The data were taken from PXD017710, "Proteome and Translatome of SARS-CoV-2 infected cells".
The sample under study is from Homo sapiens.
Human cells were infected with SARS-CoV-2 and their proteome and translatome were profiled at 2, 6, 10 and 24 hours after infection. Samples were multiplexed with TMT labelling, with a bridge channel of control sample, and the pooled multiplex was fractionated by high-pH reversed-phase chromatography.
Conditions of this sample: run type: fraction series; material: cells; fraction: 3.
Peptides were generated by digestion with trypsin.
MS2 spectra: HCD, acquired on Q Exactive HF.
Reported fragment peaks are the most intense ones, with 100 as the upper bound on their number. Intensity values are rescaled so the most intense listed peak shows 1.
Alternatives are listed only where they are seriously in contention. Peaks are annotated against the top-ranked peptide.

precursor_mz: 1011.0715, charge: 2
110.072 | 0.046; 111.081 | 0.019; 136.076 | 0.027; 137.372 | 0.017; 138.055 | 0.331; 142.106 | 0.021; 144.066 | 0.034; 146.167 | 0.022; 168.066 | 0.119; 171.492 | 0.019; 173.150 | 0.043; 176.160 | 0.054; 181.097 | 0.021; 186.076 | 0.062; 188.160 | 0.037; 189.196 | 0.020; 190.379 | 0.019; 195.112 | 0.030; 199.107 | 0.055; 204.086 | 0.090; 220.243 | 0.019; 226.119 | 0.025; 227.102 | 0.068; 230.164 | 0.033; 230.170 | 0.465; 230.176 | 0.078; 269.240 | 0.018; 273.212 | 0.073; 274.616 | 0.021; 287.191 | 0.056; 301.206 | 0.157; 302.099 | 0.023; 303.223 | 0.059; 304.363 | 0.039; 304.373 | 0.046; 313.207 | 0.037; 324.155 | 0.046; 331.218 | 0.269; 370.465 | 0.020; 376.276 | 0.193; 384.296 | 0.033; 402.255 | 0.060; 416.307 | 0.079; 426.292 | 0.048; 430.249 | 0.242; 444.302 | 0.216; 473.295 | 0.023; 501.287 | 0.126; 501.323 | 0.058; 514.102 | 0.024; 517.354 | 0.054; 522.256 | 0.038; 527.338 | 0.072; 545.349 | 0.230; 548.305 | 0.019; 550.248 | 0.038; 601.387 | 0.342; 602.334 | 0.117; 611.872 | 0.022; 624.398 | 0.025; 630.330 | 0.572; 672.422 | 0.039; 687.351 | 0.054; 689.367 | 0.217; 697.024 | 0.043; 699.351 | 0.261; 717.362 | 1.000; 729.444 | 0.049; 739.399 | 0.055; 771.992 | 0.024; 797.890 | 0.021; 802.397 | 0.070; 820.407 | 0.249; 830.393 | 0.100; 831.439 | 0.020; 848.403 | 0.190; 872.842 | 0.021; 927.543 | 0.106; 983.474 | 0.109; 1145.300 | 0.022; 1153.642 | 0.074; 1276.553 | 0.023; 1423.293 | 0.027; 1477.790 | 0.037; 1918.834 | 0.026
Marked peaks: tag ion 230.170; y3 601.387; b1 331.218; b3 545.349; b2 444.302; y1 376.276; y7 927.543; a2 416.307; y9 1153.642; b3-H2O 527.338; a1 303.223; a3 517.354; y5 729.444; b2-H2O 426.292; int PPE 324.155; y4 672.422; int PPEPE 550.248; int GAP 226.119; b4-H2O 624.398
Call: (tmt)-TITPPEPEPTGAPQK(tmt) [near certain]
Mods: a TMT 6/10/11-plex tag on the N-terminus and a TMT 6/10/11-plex tag on K15; Monoisotopic mass: 2020.1247 Da; Bond coverage: 9 of 14; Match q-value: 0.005; Observed mass: 2020.128 Da; Residues the ladder does not order: P4-E6, P7-E8, P9-T10, P13-Q14